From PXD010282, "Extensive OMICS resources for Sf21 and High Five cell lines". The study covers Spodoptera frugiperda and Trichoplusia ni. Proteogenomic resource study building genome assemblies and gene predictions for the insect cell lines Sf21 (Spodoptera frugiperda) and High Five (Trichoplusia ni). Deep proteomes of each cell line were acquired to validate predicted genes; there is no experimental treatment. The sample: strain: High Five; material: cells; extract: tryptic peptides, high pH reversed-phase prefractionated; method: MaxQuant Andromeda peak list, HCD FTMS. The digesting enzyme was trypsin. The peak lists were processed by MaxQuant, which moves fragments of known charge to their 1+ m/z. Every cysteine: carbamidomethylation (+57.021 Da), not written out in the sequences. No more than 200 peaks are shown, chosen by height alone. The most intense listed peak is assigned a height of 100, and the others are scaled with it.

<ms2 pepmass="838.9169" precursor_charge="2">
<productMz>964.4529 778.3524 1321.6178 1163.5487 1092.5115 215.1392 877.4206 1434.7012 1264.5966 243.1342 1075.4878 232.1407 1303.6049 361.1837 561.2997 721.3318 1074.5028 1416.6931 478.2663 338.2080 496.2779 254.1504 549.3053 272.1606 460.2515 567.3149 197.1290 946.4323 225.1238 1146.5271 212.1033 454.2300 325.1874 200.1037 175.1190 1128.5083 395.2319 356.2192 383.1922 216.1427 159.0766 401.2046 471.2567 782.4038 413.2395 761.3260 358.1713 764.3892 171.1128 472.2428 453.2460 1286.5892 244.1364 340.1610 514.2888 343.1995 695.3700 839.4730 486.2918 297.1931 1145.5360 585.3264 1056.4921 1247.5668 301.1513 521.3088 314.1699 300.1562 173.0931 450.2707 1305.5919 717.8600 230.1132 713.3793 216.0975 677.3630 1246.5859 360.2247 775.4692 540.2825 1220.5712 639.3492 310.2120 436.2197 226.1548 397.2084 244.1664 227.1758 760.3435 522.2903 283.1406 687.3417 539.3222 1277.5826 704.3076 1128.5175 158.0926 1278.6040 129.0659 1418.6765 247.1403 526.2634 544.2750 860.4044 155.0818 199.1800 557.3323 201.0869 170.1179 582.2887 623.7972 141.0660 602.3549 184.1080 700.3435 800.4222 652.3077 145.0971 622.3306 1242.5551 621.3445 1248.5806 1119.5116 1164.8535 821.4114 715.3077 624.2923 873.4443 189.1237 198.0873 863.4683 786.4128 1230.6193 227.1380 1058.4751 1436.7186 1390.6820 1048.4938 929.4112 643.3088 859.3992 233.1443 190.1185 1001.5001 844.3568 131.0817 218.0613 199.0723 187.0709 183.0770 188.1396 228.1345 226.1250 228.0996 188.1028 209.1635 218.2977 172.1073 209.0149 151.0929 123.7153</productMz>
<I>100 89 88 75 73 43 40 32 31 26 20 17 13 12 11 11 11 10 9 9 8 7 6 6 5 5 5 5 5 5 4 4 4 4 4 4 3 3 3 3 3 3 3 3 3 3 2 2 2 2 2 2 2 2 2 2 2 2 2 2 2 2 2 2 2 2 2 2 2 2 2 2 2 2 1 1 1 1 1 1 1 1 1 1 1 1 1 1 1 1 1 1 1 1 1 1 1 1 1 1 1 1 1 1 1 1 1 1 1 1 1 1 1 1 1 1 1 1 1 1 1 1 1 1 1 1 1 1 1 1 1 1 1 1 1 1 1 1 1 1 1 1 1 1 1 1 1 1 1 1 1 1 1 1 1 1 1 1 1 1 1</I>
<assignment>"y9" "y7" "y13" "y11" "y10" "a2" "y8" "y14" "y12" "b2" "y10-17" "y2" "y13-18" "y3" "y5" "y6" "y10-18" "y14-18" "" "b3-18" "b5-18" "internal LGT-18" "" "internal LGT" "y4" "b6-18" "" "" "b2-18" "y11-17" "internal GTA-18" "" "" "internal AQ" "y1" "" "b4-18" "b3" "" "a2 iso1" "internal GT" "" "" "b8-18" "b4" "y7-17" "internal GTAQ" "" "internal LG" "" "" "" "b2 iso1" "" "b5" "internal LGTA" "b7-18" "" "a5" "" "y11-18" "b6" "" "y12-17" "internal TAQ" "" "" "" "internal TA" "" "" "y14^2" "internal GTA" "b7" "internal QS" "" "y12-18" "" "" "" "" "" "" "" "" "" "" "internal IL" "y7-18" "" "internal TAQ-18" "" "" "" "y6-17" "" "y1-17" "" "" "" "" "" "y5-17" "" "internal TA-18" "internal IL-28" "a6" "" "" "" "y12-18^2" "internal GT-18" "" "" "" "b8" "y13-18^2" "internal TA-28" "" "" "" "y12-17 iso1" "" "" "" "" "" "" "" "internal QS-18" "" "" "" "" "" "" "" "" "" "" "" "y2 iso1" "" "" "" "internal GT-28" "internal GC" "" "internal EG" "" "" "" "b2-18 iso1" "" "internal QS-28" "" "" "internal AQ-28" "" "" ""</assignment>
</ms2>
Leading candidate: EILGTAQSVGCTVEGR (0.99)
Chemical formula: C68H117N21O26S
Monoisotopic mass: 1675.8199 Da
Intensity explained: 88%
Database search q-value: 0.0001
Precursor neutral mass: 1675.819 Da
Order not fixed by the main ion series: E1-I2